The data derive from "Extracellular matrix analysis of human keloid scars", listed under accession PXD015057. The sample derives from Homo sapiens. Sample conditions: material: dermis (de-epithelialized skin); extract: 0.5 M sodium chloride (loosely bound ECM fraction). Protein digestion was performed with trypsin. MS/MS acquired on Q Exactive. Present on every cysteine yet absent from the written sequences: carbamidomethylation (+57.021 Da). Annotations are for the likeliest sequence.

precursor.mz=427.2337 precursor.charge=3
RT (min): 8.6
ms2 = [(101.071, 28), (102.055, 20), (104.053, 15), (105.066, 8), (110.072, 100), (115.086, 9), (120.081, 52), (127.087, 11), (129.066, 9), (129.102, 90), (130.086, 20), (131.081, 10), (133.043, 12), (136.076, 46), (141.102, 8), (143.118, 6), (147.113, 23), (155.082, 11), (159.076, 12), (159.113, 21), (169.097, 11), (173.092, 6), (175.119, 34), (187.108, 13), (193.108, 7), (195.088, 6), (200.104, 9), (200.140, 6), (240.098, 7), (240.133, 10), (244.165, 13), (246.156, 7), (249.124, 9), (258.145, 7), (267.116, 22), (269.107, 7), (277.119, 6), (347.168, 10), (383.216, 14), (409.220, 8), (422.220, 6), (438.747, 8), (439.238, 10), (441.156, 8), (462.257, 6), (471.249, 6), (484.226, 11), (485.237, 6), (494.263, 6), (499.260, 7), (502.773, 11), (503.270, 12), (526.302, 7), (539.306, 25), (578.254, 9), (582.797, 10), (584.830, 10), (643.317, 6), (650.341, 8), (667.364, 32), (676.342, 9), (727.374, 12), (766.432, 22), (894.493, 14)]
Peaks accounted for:
mz,ion
175.119,y1 +R
246.156,y2 +A
383.216,y3 +H
539.306,y5 +GV
667.364,y6 +Q
766.432,y7 +V
894.493,y8 +Q
187.108,b2 +VS
258.145,b3 +A
650.341,y6-17
439.238,y8-17(2+)
503.270,y9-17(2+)
169.097,b2-18
240.133,b3-18
159.113,a2
101.071,imm. Q
110.072,imm. H
Assignment: VSAQQVQGVHAR (0.99)
Modified residues: none
Formula: C53H90N20O17
Precursor error: -0.0 ppm
Matched intensity: 37%
Bonds covered: 9 of 11
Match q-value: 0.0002
Species: Homo sapiens